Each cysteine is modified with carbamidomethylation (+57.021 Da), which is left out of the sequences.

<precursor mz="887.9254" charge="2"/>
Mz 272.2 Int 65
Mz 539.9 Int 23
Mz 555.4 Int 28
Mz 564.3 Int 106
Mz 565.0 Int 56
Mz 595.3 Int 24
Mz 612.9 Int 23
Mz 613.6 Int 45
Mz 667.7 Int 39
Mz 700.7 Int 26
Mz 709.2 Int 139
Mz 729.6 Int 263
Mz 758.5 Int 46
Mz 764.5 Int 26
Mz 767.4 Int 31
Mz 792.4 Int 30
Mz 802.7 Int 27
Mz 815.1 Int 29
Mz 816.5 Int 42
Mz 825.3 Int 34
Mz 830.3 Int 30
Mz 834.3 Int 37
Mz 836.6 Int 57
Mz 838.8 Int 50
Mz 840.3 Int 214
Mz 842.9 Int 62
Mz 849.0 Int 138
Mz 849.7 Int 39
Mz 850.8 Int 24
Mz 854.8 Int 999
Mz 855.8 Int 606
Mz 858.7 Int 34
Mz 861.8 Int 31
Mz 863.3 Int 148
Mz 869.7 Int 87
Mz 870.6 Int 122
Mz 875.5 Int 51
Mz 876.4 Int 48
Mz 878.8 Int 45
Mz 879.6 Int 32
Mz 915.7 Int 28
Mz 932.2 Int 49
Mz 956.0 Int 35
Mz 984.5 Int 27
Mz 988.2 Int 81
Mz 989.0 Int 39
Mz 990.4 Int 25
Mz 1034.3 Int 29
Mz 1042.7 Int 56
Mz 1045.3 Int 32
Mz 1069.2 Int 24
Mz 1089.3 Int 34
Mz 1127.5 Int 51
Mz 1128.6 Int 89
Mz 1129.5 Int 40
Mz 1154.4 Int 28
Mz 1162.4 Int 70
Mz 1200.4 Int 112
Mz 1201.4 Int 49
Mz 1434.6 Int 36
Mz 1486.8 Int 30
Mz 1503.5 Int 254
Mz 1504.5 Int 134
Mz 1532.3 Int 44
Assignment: GMETRPMETEVLEPR
Est. probability: 0.90
Chemical formula: C73H123N21O26S2; Intensity explained: 21%; Bonds covered: 5 of 14; Protein: Cleavage stimulation factor subunit 2 tau variant (Cstf2t, Q8C7E9); Species: Mus musculus; Residues the ladder does not order: G1-E3, T4-R5, P6-E8, T9-E10, V11-E13, P14-R15
Peak identities:
272.2,y2
595.3,y5-H2O
729.6,y12++
825.3,y7-H2O
878.8,prec-H2O++
932.2,b8
1162.4,b10
1200.4,y10
1201.4,y10 M+1
1503.5,b13
1504.5,b13 M+1

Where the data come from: The sample is from Mus musculus. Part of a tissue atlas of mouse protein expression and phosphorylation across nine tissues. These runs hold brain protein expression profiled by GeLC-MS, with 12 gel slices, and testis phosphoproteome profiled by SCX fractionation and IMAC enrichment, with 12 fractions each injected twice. Experimental condition: run type: fraction series; material: testis; extract: phosphopeptides, SCX-IMAC enrichment; fraction: 11. Enzyme used for proteolysis: trypsin. Fragmentation by CID; spectra measured on LTQ Orbitrap. Expect fragment mass errors of up to 0.5 m/z.